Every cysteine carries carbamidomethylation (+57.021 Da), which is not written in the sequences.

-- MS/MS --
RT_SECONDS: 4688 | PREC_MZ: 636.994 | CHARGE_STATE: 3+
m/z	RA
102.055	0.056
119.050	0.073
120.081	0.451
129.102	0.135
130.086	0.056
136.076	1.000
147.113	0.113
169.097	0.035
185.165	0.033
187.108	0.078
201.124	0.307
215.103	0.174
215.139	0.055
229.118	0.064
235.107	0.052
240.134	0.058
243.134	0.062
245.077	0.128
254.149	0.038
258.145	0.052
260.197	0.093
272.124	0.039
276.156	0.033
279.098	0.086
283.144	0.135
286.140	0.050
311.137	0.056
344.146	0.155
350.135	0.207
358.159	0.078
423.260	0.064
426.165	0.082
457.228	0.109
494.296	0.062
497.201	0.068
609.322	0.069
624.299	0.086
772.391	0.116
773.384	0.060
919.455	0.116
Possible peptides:
  VDEIVGTLYFYDAYLK [0.99]
Modifications: none | Chemical formula: C92H133N17O27 | Theoretical neutral mass: 1907.9557 Da | Matched intensity: 83% | Cleavages seen: 10 of 15 | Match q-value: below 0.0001 | Neutral mass: 1907.960 Da | Order not shown by the fragments: V1-D2, V5-Y9
Fragment ions: imm E = 102.055; imm F = 120.081; y1-18 = 129.102; y1-17 = 130.086; imm Y = 136.076; y1 = 147.113; a2 = 187.108; b2 = 215.103; internal-TL = 215.139; internal-AY = 235.107; internal-VGT-18 = 240.134; internal-EI = 243.134; internal-DE = 245.077; internal-VGT = 258.145; y2 = 260.197; internal-YD = 279.098; internal-YF-28 = 283.144; internal-YF = 311.137; b3 = 344.146; internal-YDA = 350.135; internal-DEI = 358.159; y3 = 423.260; internal-FYD = 426.165; b4 = 457.228; y4 = 494.296; internal-FYDA = 497.201; y5 = 609.322; y6 = 772.391; y7 = 919.455

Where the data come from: The sample: material: cell pellet. enzyme=trypsin. Data acquired on Q Exactive.